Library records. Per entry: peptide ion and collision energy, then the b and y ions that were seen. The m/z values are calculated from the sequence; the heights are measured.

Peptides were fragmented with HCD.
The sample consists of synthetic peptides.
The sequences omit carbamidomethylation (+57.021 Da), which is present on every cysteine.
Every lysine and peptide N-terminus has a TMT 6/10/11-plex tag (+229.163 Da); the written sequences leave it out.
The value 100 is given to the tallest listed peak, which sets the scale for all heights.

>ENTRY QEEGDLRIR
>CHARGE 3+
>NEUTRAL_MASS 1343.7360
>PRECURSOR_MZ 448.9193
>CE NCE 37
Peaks
279.198;100 y4^2
788.362;35 b5
487.271;17 b2
175.119;14 y1
358.229;13 b1
288.203;11 y2
616.314;7 b3
673.335;5 b4
365.222;4 y6^2
429.743;4 y7^2
529.277;3 b7^2
557.388;3 y4
494.265;2 y8^2
987.522;2 y8
222.656;1 y3^2
729.437;1 y6
//

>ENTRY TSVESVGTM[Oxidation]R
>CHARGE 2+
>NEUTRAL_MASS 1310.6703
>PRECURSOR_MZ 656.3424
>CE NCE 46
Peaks
646.361;100 b4
733.393;92 b5
175.119;87 y1
418.250;60 b2
517.318;50 b3
331.218;40 b1
889.483;25 b7
832.461;19 b6
990.531;6 b8
//

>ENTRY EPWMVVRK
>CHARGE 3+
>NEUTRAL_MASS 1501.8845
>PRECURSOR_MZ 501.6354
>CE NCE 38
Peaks
572.847;100 y7^2
359.213;46 b1
642.345;33 b3
376.276;28 y1
773.385;28 b4
564.315;13 b7^2
872.454;12 b5
456.266;9 b2
524.320;5 y6^2
730.514;4 y4
431.281;3 y5^2
971.522;3 b6
266.692;2 y2^2
316.226;2 y3^2
365.760;2 y4^2
631.445;2 y3
861.554;2 y5
1047.633;2 y6
//